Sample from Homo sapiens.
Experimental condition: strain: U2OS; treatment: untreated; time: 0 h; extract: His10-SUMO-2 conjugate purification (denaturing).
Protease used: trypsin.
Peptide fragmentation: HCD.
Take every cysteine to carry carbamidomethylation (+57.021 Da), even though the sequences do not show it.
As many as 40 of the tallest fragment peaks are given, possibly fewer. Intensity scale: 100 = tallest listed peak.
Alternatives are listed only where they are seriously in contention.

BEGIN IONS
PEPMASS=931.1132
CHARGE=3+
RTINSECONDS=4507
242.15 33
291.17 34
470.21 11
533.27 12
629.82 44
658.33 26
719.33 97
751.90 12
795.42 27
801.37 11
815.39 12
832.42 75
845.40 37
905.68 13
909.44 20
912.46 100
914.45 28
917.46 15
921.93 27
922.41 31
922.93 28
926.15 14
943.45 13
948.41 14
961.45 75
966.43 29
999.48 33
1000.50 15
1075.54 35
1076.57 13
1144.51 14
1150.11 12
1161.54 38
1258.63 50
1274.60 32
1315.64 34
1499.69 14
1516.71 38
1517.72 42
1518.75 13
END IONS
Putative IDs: {"IQSETNQCSLISNGPSLELGENGASGK at M+1": "90%"}
Mods: only the fixed ones; Matched intensity: 57%; Bonds covered: 11 of 26; Source protein: AT-rich interactive domain-containing protein 2 (ARID2, Q68CP9); Protein positions: 1312-1338; Observed mass: 2790.318 Da (M+1 peak); Order not fixed by the main ion series: I1-Q2, S3-Q7, C8-L10, S12-N13, P15-L17, G20-E21, N22-A24, S25-K27
Peak assignments:
- b2, 242.15
- y3, 291.17
- y6, 533.27
- y13++, 629.82
- y14++, 658.33
- y8, 719.33
- b7, 801.37
- y9-NH3, 815.39
- y9, 832.42
- y10-H2O, 943.45
- y10, 961.45
- b10-NH3, 1144.51
- b10, 1161.54
- y13, 1258.63
- b11, 1274.60
- y14, 1315.64
- y16-NH3, 1499.69
- y16, 1516.71
- y16 iso1, 1517.72